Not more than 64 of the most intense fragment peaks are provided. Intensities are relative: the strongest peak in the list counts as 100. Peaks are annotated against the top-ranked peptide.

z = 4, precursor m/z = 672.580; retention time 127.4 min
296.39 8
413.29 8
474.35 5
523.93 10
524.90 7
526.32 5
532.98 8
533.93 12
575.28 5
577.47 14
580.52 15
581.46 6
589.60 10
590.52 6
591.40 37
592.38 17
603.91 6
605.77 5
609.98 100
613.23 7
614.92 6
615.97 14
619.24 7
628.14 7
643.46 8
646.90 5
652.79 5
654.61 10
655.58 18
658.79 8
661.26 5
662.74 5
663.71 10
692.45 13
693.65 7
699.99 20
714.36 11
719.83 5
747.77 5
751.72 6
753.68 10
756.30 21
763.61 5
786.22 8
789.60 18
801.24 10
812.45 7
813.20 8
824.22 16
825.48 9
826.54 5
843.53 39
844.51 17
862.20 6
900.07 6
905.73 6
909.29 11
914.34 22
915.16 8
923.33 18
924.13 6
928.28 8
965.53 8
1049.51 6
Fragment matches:
ion	m/z
b4	413.29
y11^2+	589.60
y5	591.40
y5 isotope	592.38
b6	643.46
y6	692.45
b7	714.36
b14^2+	756.30
y7	763.61
b8-H2O	825.48
b8-H2O isotope	826.54
b8	843.53
b8 isotope	844.51
b16^2+	862.20
b17^2+	905.73
y17^2+	923.33
y9	965.53
Best hit: AEIVTEAEPEVDNLLVSDATPDGFR (0.90)
Modified residues: none | Formula: C116H183N29O44 | Explained intensity: 32% | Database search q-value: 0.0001 | Source protein: Tenascin (TNC, P24821) | Residues: 1613-1637 | Species: Homo sapiens | Residues the ladder does not order: A1-V4, T5-E6, P9-L14, L15-V16, P21-R25

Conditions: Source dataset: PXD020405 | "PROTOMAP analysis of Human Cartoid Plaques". The sample comes from Homo sapiens. Conditions of this sample: material: carotid atherosclerotic plaque tissue; clinical group: carotid atherosclerosis; method: SDS-PAGE in-gel tryptic digest, label-free LC-MS/MS; fraction: gel band 1. Digest: trypsin. These are CID spectra. Fragment tolerance: 0.5 m/z.